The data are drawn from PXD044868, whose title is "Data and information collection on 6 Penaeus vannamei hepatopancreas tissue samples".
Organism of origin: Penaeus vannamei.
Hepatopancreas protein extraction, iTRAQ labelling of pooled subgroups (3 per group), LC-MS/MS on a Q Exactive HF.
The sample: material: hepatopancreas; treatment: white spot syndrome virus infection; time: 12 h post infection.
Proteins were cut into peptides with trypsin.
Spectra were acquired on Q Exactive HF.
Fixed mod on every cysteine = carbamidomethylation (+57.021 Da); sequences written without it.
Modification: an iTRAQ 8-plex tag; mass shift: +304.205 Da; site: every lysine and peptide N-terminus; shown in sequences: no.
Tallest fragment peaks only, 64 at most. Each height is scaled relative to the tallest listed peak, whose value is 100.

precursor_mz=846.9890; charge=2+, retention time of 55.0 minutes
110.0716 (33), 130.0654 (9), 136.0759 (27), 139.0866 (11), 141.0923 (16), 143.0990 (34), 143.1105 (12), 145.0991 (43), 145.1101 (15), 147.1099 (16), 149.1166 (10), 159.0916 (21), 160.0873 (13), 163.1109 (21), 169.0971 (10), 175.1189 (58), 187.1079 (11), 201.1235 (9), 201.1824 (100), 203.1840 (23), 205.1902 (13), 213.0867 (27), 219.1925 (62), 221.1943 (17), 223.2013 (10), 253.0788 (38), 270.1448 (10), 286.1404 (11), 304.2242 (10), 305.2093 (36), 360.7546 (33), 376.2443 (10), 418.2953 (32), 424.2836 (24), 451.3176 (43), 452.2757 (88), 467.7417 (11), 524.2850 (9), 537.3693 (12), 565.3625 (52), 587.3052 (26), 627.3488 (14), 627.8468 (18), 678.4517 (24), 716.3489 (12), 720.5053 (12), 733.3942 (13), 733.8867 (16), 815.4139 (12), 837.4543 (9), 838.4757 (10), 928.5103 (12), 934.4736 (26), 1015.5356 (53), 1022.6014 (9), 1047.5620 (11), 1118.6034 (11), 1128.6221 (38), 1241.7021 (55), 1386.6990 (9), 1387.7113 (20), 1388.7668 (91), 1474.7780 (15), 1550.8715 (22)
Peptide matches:
* FLISLVEFQHR, 99%
Modifications: only the fixed ones; Molecular formula: C73[13C]7H125N20[15N]O19; Monoisotopic mass: 1691.9666 Da; Cleavages seen: 8 of 10; Residues the ladder does not order: F8-H10
What each peak is:
* 110.0716 = immonium H
* 175.1189 = y1
* 424.2836 = a1
* 452.2757 = b1
* 537.3693 = a2
* 565.3625 = b2
* 587.3052 = y4
* 678.4517 = b3
* 716.3489 = y5
* 815.4139 = y6
* 838.4757 = precursor-NH3 2+
* 928.5103 = y7
* 1015.5356 = y8
* 1128.6221 = y9
* 1241.7021 = y10